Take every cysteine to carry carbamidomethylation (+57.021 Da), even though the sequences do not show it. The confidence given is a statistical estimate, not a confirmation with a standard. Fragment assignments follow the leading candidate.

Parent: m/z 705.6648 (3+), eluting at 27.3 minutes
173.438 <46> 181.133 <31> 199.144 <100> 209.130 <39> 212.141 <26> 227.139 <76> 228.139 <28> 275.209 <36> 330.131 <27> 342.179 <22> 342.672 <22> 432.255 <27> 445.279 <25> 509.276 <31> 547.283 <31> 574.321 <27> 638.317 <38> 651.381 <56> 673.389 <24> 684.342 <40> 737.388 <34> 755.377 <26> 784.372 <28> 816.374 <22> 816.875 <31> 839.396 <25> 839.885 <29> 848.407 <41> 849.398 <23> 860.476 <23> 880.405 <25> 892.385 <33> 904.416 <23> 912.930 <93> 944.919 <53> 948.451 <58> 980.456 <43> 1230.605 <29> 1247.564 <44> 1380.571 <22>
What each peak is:
y2	275.209
y4	509.276
y5	638.317
y6	737.388
y13²⁺	816.374
y14²⁺	880.405
y15²⁺	944.919
y16²⁺	980.456
b2	227.139
b10	1247.564
y4-CH4SO	445.279
y5-CH4SO	574.321
y6-CH4SO	673.389
y13-CH4SO²⁺	784.372
y14-CH4SO²⁺	848.407
y15-CH4SO²⁺	912.930
y16-CH4SO²⁺	948.451
b2-H2O	209.130
a2	199.144
y13²⁺ iso1	816.875
Suggested sequence: [Acetyl]-LAEQAERYDEMVESM[Oxidation]KK
Confidence in the match: likely
Neutral mass: 2113.973 Da

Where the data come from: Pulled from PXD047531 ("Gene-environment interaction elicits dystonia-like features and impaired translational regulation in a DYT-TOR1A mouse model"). The sample is from Mus musculus. The study tests whether a peripheral nerve crush injury triggers dystonia-like movement in mice carrying the DYT-TOR1A knock-in mutation, compared with wild-type mice. Cortex, striatum and cerebellum from injured and naive animals were profiled by proteomics as part of a multi-omic analysis. Tissue lysed in RIPA buffer, acetone precipitated, reduced and alkylated, separated by SDS-PAGE, each lane cut into 15 slices and digested in-gel with trypsin; nanoLC-MS/MS on Orbitrap Fusion, 30 min C18 gradient, HCD, data-dependent label-free acquisition. Conditions of this sample: material: cerebral cortex; treatment: naive (no nerve injury); fraction: 5. The peptides result from digestion with trypsin. The instrument in this experiment was Orbitrap Fusion; ions were fragmented by HCD.